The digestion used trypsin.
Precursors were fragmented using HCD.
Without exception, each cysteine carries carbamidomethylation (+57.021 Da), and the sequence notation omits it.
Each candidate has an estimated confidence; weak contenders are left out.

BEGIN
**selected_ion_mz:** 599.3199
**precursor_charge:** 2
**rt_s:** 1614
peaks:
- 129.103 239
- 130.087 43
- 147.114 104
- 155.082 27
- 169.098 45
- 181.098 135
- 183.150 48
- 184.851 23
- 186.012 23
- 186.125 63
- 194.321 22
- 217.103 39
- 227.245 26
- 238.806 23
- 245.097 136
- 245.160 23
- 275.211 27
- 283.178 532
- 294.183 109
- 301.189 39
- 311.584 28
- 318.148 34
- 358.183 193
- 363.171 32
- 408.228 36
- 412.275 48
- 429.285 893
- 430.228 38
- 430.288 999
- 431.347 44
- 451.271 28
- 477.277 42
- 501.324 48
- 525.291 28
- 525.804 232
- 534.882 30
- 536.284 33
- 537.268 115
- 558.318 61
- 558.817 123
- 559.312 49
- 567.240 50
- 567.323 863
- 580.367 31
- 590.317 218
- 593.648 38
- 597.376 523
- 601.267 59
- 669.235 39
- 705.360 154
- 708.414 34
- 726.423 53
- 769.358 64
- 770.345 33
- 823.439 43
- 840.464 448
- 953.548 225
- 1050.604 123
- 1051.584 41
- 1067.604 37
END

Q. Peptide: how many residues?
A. It contains 11 residues.

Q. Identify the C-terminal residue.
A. Lysine (K).

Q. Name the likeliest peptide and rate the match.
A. M(+15.99)PINEPAPGKK
Match probability: 99%

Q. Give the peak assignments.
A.
mz,ion
129.103,y1-H2O
130.087,y1-NH3
147.114,y1
155.082,int PG
169.098,int PA
181.098,b2-CH4SO
186.125,int GK
217.103,a2
245.097,b2
275.211,y2
283.178,int PGK
294.183,b3-CH4SO
358.183,b3
408.228,b4-CH4SO
429.285,y4
451.271,int PAPGK
477.277,y9²⁺
525.804,y10²⁺
537.268,b5-CH4SO
567.323,precursor-CH4SO²⁺
590.317,precursor-H2O²⁺
597.376,y6
601.267,b5
705.360,b7-CH4SO
708.414,y7-H2O
726.423,y7
769.358,b7
823.439,y8-NH3
840.464,y8
953.548,y9
1050.604,y10